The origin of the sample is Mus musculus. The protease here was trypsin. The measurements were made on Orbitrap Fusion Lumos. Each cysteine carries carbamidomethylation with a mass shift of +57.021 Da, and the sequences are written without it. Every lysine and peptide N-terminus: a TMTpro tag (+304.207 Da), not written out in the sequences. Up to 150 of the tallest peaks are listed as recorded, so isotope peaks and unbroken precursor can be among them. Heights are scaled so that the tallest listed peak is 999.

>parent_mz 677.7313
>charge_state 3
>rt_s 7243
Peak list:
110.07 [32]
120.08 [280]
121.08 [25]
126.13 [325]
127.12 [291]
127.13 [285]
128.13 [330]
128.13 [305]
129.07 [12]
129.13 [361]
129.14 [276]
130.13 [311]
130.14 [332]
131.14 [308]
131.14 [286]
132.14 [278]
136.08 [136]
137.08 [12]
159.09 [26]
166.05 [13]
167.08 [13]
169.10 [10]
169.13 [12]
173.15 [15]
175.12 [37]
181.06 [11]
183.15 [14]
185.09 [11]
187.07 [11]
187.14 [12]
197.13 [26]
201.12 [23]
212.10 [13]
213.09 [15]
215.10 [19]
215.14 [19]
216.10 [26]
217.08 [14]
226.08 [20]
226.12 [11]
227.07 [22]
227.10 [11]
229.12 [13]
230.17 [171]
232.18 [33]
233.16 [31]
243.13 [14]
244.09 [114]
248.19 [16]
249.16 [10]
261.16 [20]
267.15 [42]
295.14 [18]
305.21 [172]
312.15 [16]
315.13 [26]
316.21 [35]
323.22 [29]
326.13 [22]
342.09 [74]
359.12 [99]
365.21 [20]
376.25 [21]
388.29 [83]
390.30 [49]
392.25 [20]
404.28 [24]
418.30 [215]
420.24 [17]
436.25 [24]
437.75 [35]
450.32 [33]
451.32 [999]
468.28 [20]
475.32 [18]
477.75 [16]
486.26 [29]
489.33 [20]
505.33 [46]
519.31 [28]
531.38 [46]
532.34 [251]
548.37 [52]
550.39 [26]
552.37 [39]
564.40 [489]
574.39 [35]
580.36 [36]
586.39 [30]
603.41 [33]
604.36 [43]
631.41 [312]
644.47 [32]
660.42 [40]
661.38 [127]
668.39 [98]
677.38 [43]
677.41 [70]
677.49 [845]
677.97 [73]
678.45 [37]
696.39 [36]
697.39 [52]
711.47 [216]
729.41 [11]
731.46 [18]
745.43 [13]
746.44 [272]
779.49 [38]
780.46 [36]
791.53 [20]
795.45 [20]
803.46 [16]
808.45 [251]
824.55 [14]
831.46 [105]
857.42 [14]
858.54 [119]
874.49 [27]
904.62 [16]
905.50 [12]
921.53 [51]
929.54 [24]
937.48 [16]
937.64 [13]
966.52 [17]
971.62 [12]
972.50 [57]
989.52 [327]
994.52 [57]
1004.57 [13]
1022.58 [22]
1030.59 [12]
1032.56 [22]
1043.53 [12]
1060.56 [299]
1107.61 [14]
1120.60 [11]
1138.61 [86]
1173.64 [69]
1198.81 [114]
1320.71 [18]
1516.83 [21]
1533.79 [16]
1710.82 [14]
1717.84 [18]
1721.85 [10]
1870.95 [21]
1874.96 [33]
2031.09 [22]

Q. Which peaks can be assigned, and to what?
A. y1 at 451.32 | y2 at 564.40 | reporter at 129.13 | reporter at 130.14 | reporter at 128.13 | b6 at 989.52 | reporter at 126.13 | b3 at 631.41 | reporter at 130.13 | reporter at 131.14 | reporter at 128.13 | b7 at 1060.56 | reporter at 127.12 | reporter at 131.14 | reporter at 127.13 | imm. F at 120.08 | reporter at 132.14 | reporter at 129.14 | b4 at 746.44 | b2 at 532.34 | y3 at 711.47 | b1 at 418.30 | intact tag at 305.21 | y4 at 858.54 | int. DQ at 244.09 | int. DQD at 359.12 | b8 at 1173.64 | b6-NH3 at 972.50 | a1 at 390.30 | int. FF-CO at 267.15 | a3 at 603.41 | int. LF-CO at 233.16 | b5 at 874.49 | int. DQ-CO at 216.10 | imm. F M+1 at 121.08 | a7 at 1032.56 | int. LF at 261.16 | int. VD at 215.10 | b9 at 1320.71 | int. FF at 295.14 | b7-NH3 at 1043.53 | y5 at 971.62 | b4-NH3 at 729.41 | int. DA at 187.07

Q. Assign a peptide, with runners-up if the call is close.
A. LNVDQDALFFLK, probability 99%